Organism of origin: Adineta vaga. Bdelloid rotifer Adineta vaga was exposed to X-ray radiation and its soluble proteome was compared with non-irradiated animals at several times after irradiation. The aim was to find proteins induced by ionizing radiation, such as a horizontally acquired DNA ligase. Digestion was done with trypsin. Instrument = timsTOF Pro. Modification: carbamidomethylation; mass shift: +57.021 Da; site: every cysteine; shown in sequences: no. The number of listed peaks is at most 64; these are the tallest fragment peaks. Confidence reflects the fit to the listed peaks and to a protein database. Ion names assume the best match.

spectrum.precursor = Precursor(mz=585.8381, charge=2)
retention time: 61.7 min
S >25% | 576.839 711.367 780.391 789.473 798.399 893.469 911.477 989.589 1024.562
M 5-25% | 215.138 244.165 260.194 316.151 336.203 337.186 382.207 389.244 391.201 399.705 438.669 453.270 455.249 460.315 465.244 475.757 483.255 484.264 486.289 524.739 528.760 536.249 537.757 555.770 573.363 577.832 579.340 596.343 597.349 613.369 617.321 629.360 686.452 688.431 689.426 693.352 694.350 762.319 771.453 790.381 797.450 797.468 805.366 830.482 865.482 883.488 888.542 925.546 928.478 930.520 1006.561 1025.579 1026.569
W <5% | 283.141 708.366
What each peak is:
260.194	y2
460.315	y4
688.431	y6
789.473	y7
888.542	y8
486.289	y9²⁺
283.141	b3
382.207	b4
483.255	b5
596.343	b6
711.367	b7
798.399	b8
911.477	b9
1024.562	b10
336.203	y6-NH3²⁺
771.453	y7-H2O
1025.579	y10-NH3
465.244	b5-H2O
693.352	b7-H2O
694.350	b7-NH3
780.391	b8-H2O
893.469	b9-H2O
1006.561	b10-H2O
883.488	a9
576.839	prec-H2O²⁺
215.138	internal-TL
316.151	internal-LDS
Top candidate: QAT[Dehydrated]VTLDSLLK
Probability correct: 35%
Close rivals: none of these - 65%